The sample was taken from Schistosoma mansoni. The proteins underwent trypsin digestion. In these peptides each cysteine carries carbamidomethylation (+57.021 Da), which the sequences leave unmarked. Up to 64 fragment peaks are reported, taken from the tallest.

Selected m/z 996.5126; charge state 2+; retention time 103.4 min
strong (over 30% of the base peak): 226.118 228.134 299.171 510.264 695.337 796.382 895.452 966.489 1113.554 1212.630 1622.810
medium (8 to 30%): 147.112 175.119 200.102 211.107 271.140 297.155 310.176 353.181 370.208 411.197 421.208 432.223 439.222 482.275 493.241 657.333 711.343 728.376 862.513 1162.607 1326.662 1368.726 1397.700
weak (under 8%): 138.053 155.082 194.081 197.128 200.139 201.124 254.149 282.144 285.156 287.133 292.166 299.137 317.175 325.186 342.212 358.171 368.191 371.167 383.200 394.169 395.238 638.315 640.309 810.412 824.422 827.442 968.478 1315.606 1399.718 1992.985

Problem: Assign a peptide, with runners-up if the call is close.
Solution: VQAAPQANVFAVTGQAEYK
Assignment confidence: 0.99

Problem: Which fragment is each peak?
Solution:
| m/z | ion |
|---|---|
| 147.112 | y1 |
| 200.102 | int. QA |
| 200.139 | a2 |
| 201.124 | int. VT |
| 211.107 | b2-NH3 |
| 226.118 | int. PQ |
| 228.134 | b2 |
| 271.140 | int. QAA |
| 282.144 | b3-NH3 |
| 285.156 | int. ANV |
| 287.133 | int. TGQ |
| 292.166 | y2-H2O |
| 297.155 | int. APQ |
| 299.171 | b3 |
| 310.176 | y2 |
| 342.212 | a4 |
| 353.181 | b4-NH3 |
| 358.171 | int. TGQA |
| 368.191 | int. QAAP |
| 370.208 | b4 |
| 411.197 | int. PQAN |
| 421.208 | y3-H2O |
| 432.223 | int. ANVF |
| 439.222 | y3 |
| 510.264 | int. PQANV |
| 638.315 | y5 |
| 657.333 | int. PQANVF |
| 695.337 | y6 |
| 796.382 | y7 |
| 895.452 | y8 |
| 966.489 | y9 |
| 1113.554 | y10 |
| 1212.630 | y11 |
| 1326.662 | y12 |
| 1397.700 | y13 |
| 1622.810 | y15 |

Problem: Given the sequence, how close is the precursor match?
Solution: Against the calculated m/z of 996.5129, the error is -0.3 ppm.

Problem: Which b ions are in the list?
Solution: b2, b3 and b4.

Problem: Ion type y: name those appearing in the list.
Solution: y1, y2, y3, y5, y6, y7, y8, y9, y10, y11, y12, y13 and y15.